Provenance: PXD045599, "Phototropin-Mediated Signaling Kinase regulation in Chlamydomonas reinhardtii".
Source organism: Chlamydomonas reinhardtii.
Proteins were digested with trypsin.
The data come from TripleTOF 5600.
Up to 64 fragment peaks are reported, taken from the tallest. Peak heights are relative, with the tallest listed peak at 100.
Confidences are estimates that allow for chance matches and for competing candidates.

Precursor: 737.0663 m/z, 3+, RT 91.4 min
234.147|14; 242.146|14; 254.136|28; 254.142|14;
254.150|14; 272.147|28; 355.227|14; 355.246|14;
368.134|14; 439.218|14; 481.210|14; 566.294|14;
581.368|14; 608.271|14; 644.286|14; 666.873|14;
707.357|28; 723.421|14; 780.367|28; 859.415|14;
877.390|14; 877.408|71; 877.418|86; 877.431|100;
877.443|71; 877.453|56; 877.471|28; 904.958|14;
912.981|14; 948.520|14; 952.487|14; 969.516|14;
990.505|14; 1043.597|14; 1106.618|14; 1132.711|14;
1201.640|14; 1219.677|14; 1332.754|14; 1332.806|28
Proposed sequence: ASILQLLDDHLIPTASTGESK, 90%
Mods: none; Chemical formula: C96H161N25O34; Monoisotopic mass: 2208.1638 Da; Mass error: +6.0 ppm; Bonds covered: 6 of 20; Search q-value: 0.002; Protein match: 14-3-3-like protein (P52908); Location: 101-121; Taxon: Chlamydomonas reinhardtii; Measured neutral mass: 2208.177 Da; Peptide ends: one end was not made by the enzyme; Order not fixed by the main ion series: A1-L4, Q5-D9, H10-L11, T14-E19, S20-K21
Peak labels: 234.15 is y2 | 254.15 is b3-H2O | 439.22 is y9^2 | 666.87 is b12^2 | 780.37 is y8 | 859.42 is y9-H2O | 877.43 is y9 | 912.98 is y17^2 | 952.49 is b9-NH3 | 969.52 is b9 | 990.51 is y10 | 1201.64 is b11-H2O | 1219.68 is b11 | 1332.75 is b12